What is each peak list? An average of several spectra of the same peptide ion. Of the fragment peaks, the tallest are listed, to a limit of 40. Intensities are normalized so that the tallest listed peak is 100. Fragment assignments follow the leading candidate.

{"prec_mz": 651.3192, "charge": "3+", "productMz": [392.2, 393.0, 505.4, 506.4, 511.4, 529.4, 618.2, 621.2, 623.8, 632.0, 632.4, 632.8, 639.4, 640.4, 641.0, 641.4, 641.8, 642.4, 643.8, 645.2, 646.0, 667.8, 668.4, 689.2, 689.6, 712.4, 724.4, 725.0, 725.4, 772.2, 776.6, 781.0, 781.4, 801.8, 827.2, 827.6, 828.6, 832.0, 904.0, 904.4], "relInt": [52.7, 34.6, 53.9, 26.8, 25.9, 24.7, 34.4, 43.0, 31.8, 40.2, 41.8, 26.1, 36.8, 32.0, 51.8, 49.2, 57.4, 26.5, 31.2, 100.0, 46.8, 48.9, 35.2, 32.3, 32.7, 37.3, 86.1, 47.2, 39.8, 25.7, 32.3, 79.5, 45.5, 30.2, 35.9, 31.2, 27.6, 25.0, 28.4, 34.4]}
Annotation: 392.2 (y_3 +NMK) | 505.4 (y_4 +L) | 618.2 (y_5 +L) | 689.6 (y_6 +A) | 712.4 (y_12^2+) | 827.6 (y_14^2+ +TE) | 529.4 (b_5) | 632.4 (b_11^2+) | 667.8 (b_12^2+ +A) | 724.4 (b_13^2+ +L) | 781.0 (b_14^2+ +L) | 511.4 (b_5-18) | 772.2 (b_14-18^2+)
Top hit: ANITEQGQEYEALLNMK
Assignment confidence: 0.90
Modifications: none; Monoisotopic mass: 1950.9357 Da; Intensity explained: 35%; Order not shown by the fragments: A1-I3, T4-E5, Q6-E11, N15-K17

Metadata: Species sampled: Danio rerio. Fragmented using CID. Fragment masses are of low resolution, good to about 0.5 m/z.